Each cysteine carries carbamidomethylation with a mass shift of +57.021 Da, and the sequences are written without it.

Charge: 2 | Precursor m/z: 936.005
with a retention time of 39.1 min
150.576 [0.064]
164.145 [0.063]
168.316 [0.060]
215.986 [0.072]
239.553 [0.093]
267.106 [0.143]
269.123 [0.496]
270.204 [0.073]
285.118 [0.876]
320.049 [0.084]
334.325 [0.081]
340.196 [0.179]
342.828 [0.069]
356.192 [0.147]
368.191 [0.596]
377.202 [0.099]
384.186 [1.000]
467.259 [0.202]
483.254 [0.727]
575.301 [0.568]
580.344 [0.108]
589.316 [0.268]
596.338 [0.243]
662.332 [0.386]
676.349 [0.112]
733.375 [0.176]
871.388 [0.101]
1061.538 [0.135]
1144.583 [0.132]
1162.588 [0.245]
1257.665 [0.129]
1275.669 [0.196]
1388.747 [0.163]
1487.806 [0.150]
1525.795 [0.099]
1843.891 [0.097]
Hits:
* [Acetyl]-GGQVVLLTNTLASPTTEK: probable, 85%
Monoisotopic mass: 1870.0048 Da; Cleavages seen: 10 of 17; Protein: 4Fe-4S ferredoxin, iron-sulfur binding domain protein (Fjoh_1635, A5FJF2); Residues: 179-196; Species: Flavobacterium johnsoniae; Precursor neutral mass: 1869.995 Da
Peaks accounted for:
150.576 [0.064] ?
164.145 [0.063] ?
168.316 [0.060] ?
215.986 [0.072] ?
239.553 [0.093] ?
267.106 [0.143] b3-H2O
269.123 [0.496] ?
270.204 [0.073] ?
285.118 [0.876] b3
320.049 [0.084] ?
334.325 [0.081] ?
340.196 [0.179] ?
342.828 [0.069] ?
356.192 [0.147] a4
368.191 [0.596] ?
377.202 [0.099] y3
384.186 [1.000] b4
467.259 [0.202] ?
483.254 [0.727] b5
575.301 [0.568] y5
580.344 [0.108] ?
589.316 [0.268] ?
596.338 [0.243] b6
662.332 [0.386] y6
676.349 [0.112] ?
733.375 [0.176] y7
871.388 [0.101] ?
1061.538 [0.135] y10
1144.583 [0.132] y11-H2O
1162.588 [0.245] y11
1257.665 [0.129] y12-H2O
1275.669 [0.196] y12
1388.747 [0.163] y13
1487.806 [0.150] ?
1525.795 [0.099] ?
1843.891 [0.097] ?

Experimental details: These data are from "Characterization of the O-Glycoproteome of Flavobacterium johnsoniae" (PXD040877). This one is from Flavobacterium johnsoniae UW101. Recorded for this sample: strain: UW101; material: soluble fraction; extract: SDS-PAGE gel bands, trypsin digest. The proteins were cleaved with trypsin. Acquisition was done on Orbitrap Fusion Lumos.